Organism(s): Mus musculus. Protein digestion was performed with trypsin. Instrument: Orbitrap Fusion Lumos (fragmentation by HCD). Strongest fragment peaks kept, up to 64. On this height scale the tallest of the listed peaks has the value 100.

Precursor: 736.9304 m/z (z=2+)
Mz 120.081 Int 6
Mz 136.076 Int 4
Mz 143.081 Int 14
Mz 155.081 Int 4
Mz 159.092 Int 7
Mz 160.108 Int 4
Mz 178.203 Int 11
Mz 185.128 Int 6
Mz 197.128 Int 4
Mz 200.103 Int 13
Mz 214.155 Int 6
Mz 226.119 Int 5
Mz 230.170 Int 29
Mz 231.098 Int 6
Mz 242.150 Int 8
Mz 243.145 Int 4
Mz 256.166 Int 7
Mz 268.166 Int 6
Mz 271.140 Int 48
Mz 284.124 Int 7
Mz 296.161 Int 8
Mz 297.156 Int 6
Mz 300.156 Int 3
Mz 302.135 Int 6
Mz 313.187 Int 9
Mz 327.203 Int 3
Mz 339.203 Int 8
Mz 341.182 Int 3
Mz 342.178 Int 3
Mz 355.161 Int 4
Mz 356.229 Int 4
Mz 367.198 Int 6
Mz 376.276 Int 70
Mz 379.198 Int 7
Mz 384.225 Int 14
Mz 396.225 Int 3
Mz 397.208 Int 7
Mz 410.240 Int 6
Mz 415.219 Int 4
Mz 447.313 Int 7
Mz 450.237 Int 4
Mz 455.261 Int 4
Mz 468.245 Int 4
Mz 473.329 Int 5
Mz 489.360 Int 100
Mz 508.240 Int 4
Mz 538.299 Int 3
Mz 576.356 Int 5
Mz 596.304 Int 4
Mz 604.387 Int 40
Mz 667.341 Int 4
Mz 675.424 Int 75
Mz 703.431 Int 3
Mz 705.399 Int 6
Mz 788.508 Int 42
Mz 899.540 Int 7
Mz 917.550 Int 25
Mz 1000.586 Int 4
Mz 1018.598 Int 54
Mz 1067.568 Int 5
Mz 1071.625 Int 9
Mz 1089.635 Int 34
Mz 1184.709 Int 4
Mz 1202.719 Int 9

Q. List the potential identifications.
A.
1) AAQLATEIADIK[+229.1629]: 99%

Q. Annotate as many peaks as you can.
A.
- 143.08: b2
- 185.13: int(LA)
- 200.10: int(AQ)
- 214.16: int(QL-CO)
- 230.17: intact tag
- 231.10: int(TE)
- 242.15: int(QL)
- 243.15: a3
- 271.14: b3
- 284.12: int(ATE-H2O)
- 300.16: int(IAD)
- 302.14: int(ATE)
- 313.19: int(AQL)
- 356.23: a4
- 367.20: b4-NH3
- 376.28: y1
- 384.23: b4
- 415.22: int(LATE)
- 455.26: b5
- 489.36: y2
- 538.30: b6-H2O
- 604.39: y3
- 667.34: b7-H2O
- 675.42: y4
- 788.51: y5
- 899.54: y6-H2O
- 917.55: y6
- 1000.59: y7-H2O
- 1018.60: y7
- 1071.63: y8-H2O
- 1089.64: y8
- 1184.71: y9-H2O
- 1202.72: y9

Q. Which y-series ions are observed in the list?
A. y1, y2, y3, y4, y5, y6, y7, y8 and y9.

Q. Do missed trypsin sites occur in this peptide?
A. Zero missed sites.